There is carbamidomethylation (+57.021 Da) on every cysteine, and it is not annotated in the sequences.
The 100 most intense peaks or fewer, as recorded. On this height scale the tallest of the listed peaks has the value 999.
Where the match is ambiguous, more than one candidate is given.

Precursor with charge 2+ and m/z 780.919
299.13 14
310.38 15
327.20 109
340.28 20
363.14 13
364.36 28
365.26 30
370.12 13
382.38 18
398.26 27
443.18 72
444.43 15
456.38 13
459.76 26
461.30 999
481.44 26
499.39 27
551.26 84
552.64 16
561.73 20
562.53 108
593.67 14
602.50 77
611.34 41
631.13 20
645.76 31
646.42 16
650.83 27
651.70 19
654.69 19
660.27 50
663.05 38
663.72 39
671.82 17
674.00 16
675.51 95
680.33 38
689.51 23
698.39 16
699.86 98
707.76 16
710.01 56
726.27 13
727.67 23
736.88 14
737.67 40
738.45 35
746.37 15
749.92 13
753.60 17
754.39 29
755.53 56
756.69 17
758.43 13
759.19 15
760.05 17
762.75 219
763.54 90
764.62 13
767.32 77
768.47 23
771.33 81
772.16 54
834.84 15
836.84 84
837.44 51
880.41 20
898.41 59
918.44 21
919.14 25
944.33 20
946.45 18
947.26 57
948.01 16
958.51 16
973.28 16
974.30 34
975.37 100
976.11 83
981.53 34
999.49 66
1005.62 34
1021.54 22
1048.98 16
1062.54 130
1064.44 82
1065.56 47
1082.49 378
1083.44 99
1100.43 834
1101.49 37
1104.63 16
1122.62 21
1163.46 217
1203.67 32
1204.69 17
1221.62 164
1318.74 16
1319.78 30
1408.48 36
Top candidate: AAVGVTGNDITTPPNK[+6.0201] [99%]
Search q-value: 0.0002
Precursor neutral mass: 1559.823 Da
Residues the ladder does not order: G4-V5, N8-I10, P13-K16
Identified fragments:
* 398.26 = b5
* 443.18 = y4-H2O
* 461.30 = y4
* 499.39 = b6
* 710.01 = y14^2+
* 767.32 = b9-H2O
* 880.41 = b10-H2O
* 898.41 = b10
* 981.53 = b11-H2O
* 999.49 = b11
* 1005.62 = y9
* 1062.54 = y10
* 1082.49 = b12-H2O
* 1083.44 = b12-H2O isotope
* 1100.43 = b12
* 1101.49 = b12 isotope
* 1163.46 = y11
* 1319.78 = y13

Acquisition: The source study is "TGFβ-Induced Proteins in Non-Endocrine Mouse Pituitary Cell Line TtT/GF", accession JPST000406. Organism(s): Mus musculus. The sample: strain: TtT/GF; material: cultured cells; silac mix: vehicle (light) and TGFβ (heavy); fraction: fraction 13. Digestion enzyme: trypsin. Measured on LTQ Orbitrap. Fragments were measured at unit resolution, so match them within 0.5 m/z.